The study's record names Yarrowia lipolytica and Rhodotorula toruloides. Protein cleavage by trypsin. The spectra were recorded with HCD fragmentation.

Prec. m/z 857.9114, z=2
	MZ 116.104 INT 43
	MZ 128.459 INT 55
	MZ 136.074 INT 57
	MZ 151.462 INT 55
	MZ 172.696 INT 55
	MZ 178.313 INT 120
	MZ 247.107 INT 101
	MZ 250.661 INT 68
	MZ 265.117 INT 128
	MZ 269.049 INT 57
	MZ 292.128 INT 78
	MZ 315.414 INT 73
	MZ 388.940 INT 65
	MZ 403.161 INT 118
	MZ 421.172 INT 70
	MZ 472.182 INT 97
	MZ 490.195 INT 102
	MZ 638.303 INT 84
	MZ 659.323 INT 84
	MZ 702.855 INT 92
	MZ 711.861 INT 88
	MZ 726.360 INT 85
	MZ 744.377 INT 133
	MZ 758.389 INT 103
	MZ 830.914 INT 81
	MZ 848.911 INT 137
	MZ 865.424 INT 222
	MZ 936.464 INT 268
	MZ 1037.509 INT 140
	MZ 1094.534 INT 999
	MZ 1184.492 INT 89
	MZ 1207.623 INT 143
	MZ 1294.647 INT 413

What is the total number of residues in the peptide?
Peptide length = 15 residues.

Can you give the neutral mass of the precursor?
From (m/z − 1.00728) × 2 we get 1713.808 Da.

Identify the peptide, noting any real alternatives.
EYQSLGTAGGLYHYR
ID confidence: 99%

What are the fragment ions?
638.30: y4, 865.42: y7, 936.46: y8, 1037.51: y9, 1094.53: y10, 1207.62: y11, 1294.65: y12, 711.86: y13(2+), 421.17: b3, 702.86: y13-18(2+), 403.16: b3-18, 490.20: b4-18, 265.12: a2, 848.91: precursor-18(2+), 292.13: int. YQ, 136.07: imm(Y)